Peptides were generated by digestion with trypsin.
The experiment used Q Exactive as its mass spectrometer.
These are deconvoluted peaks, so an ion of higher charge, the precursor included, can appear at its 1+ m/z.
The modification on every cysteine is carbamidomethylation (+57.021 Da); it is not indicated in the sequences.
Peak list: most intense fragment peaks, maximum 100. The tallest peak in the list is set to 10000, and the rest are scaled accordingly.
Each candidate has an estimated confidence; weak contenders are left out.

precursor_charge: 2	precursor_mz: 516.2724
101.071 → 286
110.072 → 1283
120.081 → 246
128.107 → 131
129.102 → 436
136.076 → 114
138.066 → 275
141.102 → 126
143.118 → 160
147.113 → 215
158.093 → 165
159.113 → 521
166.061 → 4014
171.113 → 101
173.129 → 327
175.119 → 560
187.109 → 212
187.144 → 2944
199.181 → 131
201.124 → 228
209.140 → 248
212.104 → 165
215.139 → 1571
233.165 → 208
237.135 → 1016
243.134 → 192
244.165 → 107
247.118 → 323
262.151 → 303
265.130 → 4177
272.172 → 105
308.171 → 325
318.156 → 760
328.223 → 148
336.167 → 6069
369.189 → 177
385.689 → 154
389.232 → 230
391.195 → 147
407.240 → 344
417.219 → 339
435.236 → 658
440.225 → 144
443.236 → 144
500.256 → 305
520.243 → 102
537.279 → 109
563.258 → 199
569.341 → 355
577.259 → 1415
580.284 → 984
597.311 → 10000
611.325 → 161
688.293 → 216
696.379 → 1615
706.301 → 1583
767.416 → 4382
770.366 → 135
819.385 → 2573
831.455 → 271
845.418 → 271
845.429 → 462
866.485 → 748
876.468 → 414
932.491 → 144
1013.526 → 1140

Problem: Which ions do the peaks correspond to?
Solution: y1+ 175.119 | y4+ 443.236 | y5+ 500.256 | y6+ 597.311 | y7+ 696.379 | y8+ 767.416 | y9+ 866.485 | b1+ 166.061 | b2+ 265.130 | b3+ 336.167 | b4+ 435.236 | y1-NH3+ 158.093 | y3-NH3+ 369.189 | y6-NH3+ 580.284 | b2-H2O+ 247.118 | b3-H2O+ 318.156 | a1+ 138.066 | a2+ 237.135 | a3+ 308.171 | a4+ 407.240 | internal-VA-CO 143.118 | internal-VA 171.113 | internal-PN 212.104 | immonium H 110.072

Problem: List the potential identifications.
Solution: [Formyl]-HVAVPGGPNR
Certainty: 85%
Other contenders: anything else [15%]